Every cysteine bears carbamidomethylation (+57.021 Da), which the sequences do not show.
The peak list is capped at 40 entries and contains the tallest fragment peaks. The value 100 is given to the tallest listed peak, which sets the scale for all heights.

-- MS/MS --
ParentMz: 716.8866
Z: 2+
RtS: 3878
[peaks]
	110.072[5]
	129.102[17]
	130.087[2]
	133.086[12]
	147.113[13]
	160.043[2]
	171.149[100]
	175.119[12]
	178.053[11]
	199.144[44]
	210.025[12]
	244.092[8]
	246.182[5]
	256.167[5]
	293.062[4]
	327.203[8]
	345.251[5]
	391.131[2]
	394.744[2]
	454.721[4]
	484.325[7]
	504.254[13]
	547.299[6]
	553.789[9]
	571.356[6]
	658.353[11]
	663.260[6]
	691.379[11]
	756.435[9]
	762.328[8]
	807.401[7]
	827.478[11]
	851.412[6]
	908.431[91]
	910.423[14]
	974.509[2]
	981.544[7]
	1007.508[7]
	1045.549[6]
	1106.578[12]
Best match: [Acetyl]-RKVVGCSCVVVK, highly likely, 90%
Calculated mass: 1431.7690 Da
Precursor mass error: -7.2 ppm
Explained intensity: 38%
Bond coverage: 8 of 11
From protein: Small ribosomal subunit protein eS12 (RPS12, P25398)
Residues: 101-112
Species: Homo sapiens
Observed mass: 1431.759 Da
Order taken from the database: R1-K2, S7-V9
Assignments:
129.102 y1-H2O
130.087 y1-NH3
147.113 y1
246.182 y2
256.167 VVG internal
345.251 y3
454.721 y8^2
504.254 y9^2
553.789 y10^2
691.379 y6
851.412 y7
908.431 y8
1007.508 y9
1106.578 y10

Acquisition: Sample: Homo sapiens. Ions fragmented via HCD.